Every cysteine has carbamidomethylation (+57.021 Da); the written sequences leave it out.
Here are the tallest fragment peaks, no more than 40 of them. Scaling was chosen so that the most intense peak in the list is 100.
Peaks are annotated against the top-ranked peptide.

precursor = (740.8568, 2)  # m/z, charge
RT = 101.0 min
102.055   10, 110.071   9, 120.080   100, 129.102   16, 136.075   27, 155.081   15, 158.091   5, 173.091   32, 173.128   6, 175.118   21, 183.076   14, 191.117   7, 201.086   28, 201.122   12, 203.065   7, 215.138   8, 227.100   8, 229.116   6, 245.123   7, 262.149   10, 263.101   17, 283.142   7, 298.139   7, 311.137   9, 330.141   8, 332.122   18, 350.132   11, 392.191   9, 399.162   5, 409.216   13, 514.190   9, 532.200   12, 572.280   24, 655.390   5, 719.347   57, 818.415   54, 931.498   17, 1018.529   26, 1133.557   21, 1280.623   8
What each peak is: {"102.06": "a1", "120.08": "imm. F", "136.08": "imm. Y", "158.09": "y1-NH3", "173.09": "a2", "173.13": "internal SL-CO", "175.12": "y1", "183.08": "b2-H2O", "201.09": "b2", "201.12": "internal SL", "203.07": "internal DS", "245.12": "y2-NH3", "262.15": "y2", "263.10": "internal FD", "283.14": "internal FY-CO", "311.14": "internal FY", "330.14": "b3-H2O", "332.12": "internal FDS-H2O", "350.13": "internal FDS", "392.19": "y3-NH3", "409.22": "y3", "532.20": "b5-H2O", "572.28": "y4", "719.35": "y5", "818.42": "y6", "931.50": "y7", "1018.53": "y8", "1133.56": "y9", "1280.62": "y10"}
Proposed peptide: EAFDSLVFYFSR [99%]
Mods: none
Calculated mass: 1479.7034 Da
Explained intensity: 86%
Bond coverage: 10 of 11
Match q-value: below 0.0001
Protein: Lipoprotein (NITMOv2_2289, A0A0K2GCM1)
Protein's organism: Nitrospira moscoviensis
Residues the ladder does not order: E1-A2

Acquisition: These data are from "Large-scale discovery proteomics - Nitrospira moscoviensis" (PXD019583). Sample species: Nitrospira moscoviensis. The sample: run type: fraction series; strain: M-1; genome: NZ_CP011801.1; material: cells; medium: NOB mineral salts medium with nitrite; setting: membrane bioreactor, steady state; extract: soluble protein fraction, high pH reversed-phase fractionated; fraction: high pH fraction 6. Digestion: trypsin. Data acquired on Q Exactive.